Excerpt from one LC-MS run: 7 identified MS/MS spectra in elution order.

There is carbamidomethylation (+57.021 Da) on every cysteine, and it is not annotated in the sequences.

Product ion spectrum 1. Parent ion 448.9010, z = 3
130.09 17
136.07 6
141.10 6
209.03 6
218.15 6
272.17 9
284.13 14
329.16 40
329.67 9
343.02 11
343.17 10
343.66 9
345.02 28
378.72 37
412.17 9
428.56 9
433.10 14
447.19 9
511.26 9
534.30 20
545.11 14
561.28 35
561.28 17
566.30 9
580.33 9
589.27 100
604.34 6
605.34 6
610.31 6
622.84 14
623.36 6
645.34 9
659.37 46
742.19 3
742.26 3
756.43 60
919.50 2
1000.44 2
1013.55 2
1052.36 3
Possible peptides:
1) DRGPYPADQVVK - highly likely, 90%
Formula: C59H93N17O19; Theoretical neutral mass: 1343.6834 Da; Error: -1.6 ppm; Matched intensity: 59%; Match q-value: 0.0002
Matched peaks: 659.37 [y6], 756.43 [y7], 378.72 [y7++], 919.50 [y8], 329.16 [b3], 589.27 [b5], 343.66 [b6++], 1000.44 [b9], 130.09 [y1-NH3], 561.28 [a5], 284.13 [int. PAD], 136.07 [immonium Y]

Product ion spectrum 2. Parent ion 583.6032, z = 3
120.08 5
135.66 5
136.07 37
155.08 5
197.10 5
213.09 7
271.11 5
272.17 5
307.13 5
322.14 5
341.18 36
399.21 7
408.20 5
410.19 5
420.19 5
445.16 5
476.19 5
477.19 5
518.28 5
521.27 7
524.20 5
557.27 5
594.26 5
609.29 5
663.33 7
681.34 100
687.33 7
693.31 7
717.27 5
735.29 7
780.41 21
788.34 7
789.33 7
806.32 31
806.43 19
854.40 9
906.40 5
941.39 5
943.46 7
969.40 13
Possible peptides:
1) DPYTGSNAYVPGQHSR - almost certain, 99%
Formula: C75H109N23O26; Theoretical neutral mass: 1747.7914 Da; Error: -2.1 ppm; Matched intensity: 68%; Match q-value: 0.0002
Matched peaks: 399.21 [y3], 681.34 [y6], 341.18 [y6++], 780.41 [y7], 943.46 [y8], 687.33 [y13++], 213.09 [b2], 477.19 [b4], 735.29 [b7], 806.32 [b8], 969.40 [b9], 663.33 [y6-H2O], 717.27 [b7-H2O], 155.08 [int. PG], 322.14 [int. YTG], 136.07 [immonium Y]

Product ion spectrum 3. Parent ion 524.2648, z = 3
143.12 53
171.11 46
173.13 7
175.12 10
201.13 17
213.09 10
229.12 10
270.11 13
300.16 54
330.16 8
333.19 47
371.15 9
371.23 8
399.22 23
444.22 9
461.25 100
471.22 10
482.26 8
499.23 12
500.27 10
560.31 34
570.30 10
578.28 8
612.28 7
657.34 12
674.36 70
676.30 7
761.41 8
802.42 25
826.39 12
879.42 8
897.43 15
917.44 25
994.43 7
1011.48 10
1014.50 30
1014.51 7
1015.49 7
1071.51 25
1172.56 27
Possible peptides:
1) AVEVTGPDGANVQGTR - almost certain, 99%
Formula: C64H107N21O25; Theoretical neutral mass: 1569.7747 Da; Error: -1.4 ppm; Matched intensity: 87%; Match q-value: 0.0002
Matched peaks: 175.12 [y1], 333.19 [y3], 461.25 [y4], 560.31 [y5], 674.36 [y6], 802.42 [y8], 917.44 [y9], 1014.50 [y10], 1071.51 [y11], 1172.56 [y12], 171.11 [b2], 300.16 [b3], 399.22 [b4], 500.27 [b5], 826.39 [b9], 897.43 [b10], 1011.48 [b11], 444.22 [y4-NH3], 657.34 [y6-NH3], 578.28 [y12-NH3++], 482.26 [b5-H2O], 879.42 [b10-H2O], 994.43 [b11-NH3], 143.12 [a2], 371.23 [a4], 213.09 [int. PD], 270.11 [int. GPD], 330.16 [int. EVT]

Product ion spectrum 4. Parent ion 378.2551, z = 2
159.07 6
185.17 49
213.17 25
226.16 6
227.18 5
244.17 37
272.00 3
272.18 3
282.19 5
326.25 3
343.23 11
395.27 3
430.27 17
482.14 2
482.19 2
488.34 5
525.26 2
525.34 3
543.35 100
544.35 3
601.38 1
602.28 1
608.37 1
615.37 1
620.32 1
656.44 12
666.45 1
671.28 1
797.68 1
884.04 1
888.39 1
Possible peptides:
1) VIISVPK - almost certain, 99%
Formula: C36H66N8O9; Theoretical neutral mass: 754.4953 Da; Error: +0.5 ppm; Matched intensity: 87%; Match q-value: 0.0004
Matched peaks: 244.17 [y2], 343.23 [y3], 430.27 [y4], 543.35 [y5], 272.18 [y5++], 656.44 [y6], 213.17 [b2], 326.25 [b3], 226.16 [y2-H2O], 525.34 [y5-H2O], 395.27 [b4-H2O], 185.17 [a2], 227.18 [int. II]

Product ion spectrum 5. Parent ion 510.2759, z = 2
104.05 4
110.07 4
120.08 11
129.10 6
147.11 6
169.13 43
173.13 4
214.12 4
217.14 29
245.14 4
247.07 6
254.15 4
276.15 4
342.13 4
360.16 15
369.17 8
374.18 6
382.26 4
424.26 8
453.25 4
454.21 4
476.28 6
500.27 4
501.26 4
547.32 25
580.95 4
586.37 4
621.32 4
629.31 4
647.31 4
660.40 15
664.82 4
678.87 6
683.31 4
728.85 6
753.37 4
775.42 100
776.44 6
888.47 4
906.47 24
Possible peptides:
1) IMDIASLEK - almost certain, 99%
Formula: C44H78N10O15S; Theoretical neutral mass: 1018.5369 Da; Error: +0.4 ppm; Matched intensity: 56%; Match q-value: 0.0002
Matched peaks: 147.11 [y1], 276.15 [y2], 476.28 [y4], 547.32 [y5], 660.40 [y6], 775.42 [y7], 906.47 [y8], 360.16 [b3], 129.10 [y1-H2O], 217.14 [a2], 104.05 [immonium M]

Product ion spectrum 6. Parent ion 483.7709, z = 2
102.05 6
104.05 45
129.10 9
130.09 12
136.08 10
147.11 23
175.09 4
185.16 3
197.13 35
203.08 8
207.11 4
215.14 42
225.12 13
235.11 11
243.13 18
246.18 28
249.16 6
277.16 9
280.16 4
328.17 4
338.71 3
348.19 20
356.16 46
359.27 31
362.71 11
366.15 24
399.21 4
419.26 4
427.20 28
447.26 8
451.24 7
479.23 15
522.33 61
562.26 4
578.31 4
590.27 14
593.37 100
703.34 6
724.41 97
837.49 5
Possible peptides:
1) ELMAYLVK - almost certain, 99%
Formula: C45H75N9O12S; Theoretical neutral mass: 965.5256 Da; Error: +1.7 ppm; Matched intensity: 91%; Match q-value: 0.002
Matched peaks: 147.11 [y1], 246.18 [y2], 359.27 [y3], 522.33 [y4], 593.37 [y5], 724.41 [y6], 362.71 [y6++], 837.49 [y7], 243.13 [b2], 129.10 [y1-H2O], 130.09 [y1-NH3], 225.12 [b2-H2O], 356.16 [b3-H2O], 427.20 [b4-H2O], 590.27 [b5-H2O], 703.34 [b6-H2O], 102.05 [a1], 215.14 [a2], 175.09 [int. MA-CO], 203.08 [int. MA], 207.11 [int. AY-CO], 235.11 [int. AY], 249.16 [int. YL-CO], 277.16 [int. YL], 348.19 [int. AYL], 366.15 [int. MAY], 447.26 [int. AYLV], 479.23 [int. LMAY], 104.05 [immonium M], 136.08 [immonium Y]

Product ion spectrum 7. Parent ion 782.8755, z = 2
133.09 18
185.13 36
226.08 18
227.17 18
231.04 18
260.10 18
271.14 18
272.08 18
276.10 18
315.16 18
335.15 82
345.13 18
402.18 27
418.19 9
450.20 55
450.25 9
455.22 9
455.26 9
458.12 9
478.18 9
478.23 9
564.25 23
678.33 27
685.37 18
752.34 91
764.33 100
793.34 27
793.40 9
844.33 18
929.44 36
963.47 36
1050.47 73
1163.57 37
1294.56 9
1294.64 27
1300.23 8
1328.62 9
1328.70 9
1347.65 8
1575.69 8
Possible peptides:
1) AAQMLSGIDLDSGMR - highly likely, 90%
Formula: C63H109N19O23S2; Theoretical neutral mass: 1563.7385 Da; Error: -1.3 ppm; Matched intensity: 29%; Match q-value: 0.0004
Matched peaks: 678.33 [y6], 793.34 [y7], 963.47 [y9], 1050.47 [y10], 1163.57 [y11], 1294.64 [y12], 271.14 [b3], 402.18 [b4], 276.10 [int. SGM]

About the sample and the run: The sample analysed here came from Cicer arietinum. Phosphoproteome study of chickpea seeds across three sequential developmental phases (nutrient synthesis, accumulation and utilization), spanning the photoheterotrophic developing seed to mature and germinating seeds. TiO2-enriched phosphopeptides from each phase were analysed in triplicate. Phenol extraction with methanolic ammonium acetate precipitation, TFE-based in-solution trypsin digestion, TiO2 phosphopeptide enrichment; LC-MS/MS on TripleTOF 6600. Sample details: material: seed; extract: TiO2 phosphopeptide enrichment. Enzymatic digestion was performed using trypsin. Note that the instrument was TripleTOF 6600.